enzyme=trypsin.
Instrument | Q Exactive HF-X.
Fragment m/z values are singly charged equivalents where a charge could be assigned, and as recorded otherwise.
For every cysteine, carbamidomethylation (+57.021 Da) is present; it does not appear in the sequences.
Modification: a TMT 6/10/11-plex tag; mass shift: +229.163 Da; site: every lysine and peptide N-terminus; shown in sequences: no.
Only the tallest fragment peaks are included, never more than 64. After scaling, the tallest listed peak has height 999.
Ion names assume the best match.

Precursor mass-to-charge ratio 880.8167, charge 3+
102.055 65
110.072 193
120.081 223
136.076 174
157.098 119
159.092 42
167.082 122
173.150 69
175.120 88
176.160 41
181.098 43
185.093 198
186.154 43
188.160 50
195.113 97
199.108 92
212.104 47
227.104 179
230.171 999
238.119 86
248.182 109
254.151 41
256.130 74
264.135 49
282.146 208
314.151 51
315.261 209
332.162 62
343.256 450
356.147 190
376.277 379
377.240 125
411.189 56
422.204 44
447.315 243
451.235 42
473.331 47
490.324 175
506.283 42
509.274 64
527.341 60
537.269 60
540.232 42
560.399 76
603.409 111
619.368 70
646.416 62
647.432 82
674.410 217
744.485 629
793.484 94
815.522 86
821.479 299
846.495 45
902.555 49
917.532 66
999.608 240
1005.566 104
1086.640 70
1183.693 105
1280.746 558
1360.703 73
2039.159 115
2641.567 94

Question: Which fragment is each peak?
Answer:
376.277	y1+
447.315	y2+
560.399	y3+
647.432	y4+
744.485	y5+
815.522	y6+
902.555	y7+
999.608	y8+
1086.640	y9+
1183.693	y10+
1280.746	y11+
343.256	b1+
527.341	b3+
674.410	b4+
821.479	b5+
1005.566	b7+
1360.703	b10+
315.261	a1+
646.416	a4+
793.484	a5+
157.098	int PS-CO
167.082	int PS-H2O
185.093	int PS
195.113	int PP
199.108	int PE-CO
227.104	int PE
238.119	int PSA-H2O
256.130	int PSA
264.135	int PSP-H2O
282.146	int PSP
314.151	int PSF-H2O
332.162	int PSF
356.147	int PEE
411.189	int PSPE
537.269	int PPSPSA
540.232	int PSPEE
102.055	imm E
120.081	imm F
230.171	whole tag

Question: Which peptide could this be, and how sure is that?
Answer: IPSFFPSPEEPPSPSAPSIAK [0.99]

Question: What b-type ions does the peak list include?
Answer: b1, b3, b4, b5, b7 and b10.

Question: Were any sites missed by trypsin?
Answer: No site was missed.

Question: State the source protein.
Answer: A-kinase anchor protein 13 (AKAP13, Q12802), residues 2697 to 2717.